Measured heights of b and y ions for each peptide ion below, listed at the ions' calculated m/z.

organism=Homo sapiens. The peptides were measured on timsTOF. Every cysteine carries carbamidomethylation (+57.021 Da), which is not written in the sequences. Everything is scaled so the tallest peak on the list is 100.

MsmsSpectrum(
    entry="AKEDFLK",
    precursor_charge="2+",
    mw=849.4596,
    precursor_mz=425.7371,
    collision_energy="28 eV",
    ms2=[(260.197, 57.2, "y2"), (329.182, 38.5, "b3"), (407.265, 36.9, "y3"), (444.209, 44.4, "b4"), (522.292, 33.2, "y4"), (591.277, 27.3, "b5"), (651.335, 100.0, "y5"), (779.430, 31.5, "y6")]
)

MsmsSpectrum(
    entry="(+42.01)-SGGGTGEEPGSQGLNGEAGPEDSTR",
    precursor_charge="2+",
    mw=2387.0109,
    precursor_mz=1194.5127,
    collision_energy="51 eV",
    ms2=[(363.199, 38.0, "y3"), (478.226, 100.0, "y4"), (704.321, 12.7, "y6"), (761.342, 84.5, "y7"), (832.380, 76.1, "y8"), (961.422, 15.5, "y9"), (1018.444, 83.1, "y10"), (1245.571, 74.7, "y12"), (1256.539, 73.2, "b14")]
)

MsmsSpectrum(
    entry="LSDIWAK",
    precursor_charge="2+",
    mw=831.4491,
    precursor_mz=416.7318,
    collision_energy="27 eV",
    ms2=[(218.150, 100.0, "y2"), (316.150, 96.3, "b3"), (404.229, 90.7, "y3"), (517.313, 87.9, "y4"), (615.314, 72.2, "b5"), (632.340, 40.7, "y5"), (719.372, 93.5, "y6")]
)

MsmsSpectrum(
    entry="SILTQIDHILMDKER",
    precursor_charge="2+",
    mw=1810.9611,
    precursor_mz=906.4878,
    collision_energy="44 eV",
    ms2=[(415.255, 50.4, "b4"), (432.257, 77.4, "y3"), (547.283, 37.6, "y4"), (656.398, 28.6, "b6"), (678.324, 35.3, "y5"), (771.425, 62.4, "b7"), (791.408, 28.6, "y6"), (904.492, 100.0, "y7"), (908.484, 54.9, "b8"), (1021.568, 37.6, "b9"), (1041.551, 21.1, "y8"), (1134.652, 28.6, "b10"), (1156.578, 55.6, "y9"), (1269.662, 19.5, "y10")]
)

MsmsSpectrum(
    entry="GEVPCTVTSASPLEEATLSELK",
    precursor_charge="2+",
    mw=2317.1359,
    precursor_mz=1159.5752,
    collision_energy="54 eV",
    ms2=[(389.239, 94.4, "y3"), (476.271, 52.3, "y4"), (589.356, 30.8, "y5"), (644.271, 10.3, "b6"), (690.403, 80.4, "y6"), (743.339, 100.0, "b7"), (761.440, 58.9, "y7"), (844.387, 21.5, "b8"), (931.419, 20.6, "b9"), (1002.456, 65.4, "b10"), (1229.662, 81.3, "y11")]
)

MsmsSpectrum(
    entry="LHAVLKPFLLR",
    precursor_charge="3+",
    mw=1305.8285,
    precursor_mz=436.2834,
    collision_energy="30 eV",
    ms2=[(251.150, 23.6, "b2"), (288.203, 10.6, "y2"), (322.187, 30.9, "b3"), (323.208, 39.1, "y5++"), (380.247, 14.8, "b7++"), (387.255, 11.5, "y6++"), (401.287, 27.1, "y3"), (421.256, 12.4, "b4"), (528.850, 18.3, "y9++"), (534.340, 7.1, "b5"), (548.355, 26.0, "y4"), (597.380, 19.9, "y10++"), (645.408, 100.0, "y5"), (773.503, 6.6, "y6"), (886.587, 22.1, "y7"), (985.656, 2.0, "y8")]
)

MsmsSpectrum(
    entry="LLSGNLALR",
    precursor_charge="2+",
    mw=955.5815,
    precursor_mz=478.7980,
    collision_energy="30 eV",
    ms2=[(288.203, 26.8, "y2"), (359.240, 28.7, "y3"), (472.324, 20.9, "y4"), (586.367, 14.7, "y5"), (643.389, 17.2, "y6"), (730.421, 100.0, "y7"), (843.505, 45.8, "y8")]
)

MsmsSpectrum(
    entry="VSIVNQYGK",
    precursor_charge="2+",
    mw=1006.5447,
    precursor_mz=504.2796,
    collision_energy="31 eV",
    ms2=[(367.198, 28.6, "y3"), (495.256, 30.7, "y4"), (609.299, 100.0, "y5"), (708.367, 82.9, "y6"), (804.425, 36.7, "b7"), (821.452, 32.7, "y7"), (908.484, 37.7, "y8")]
)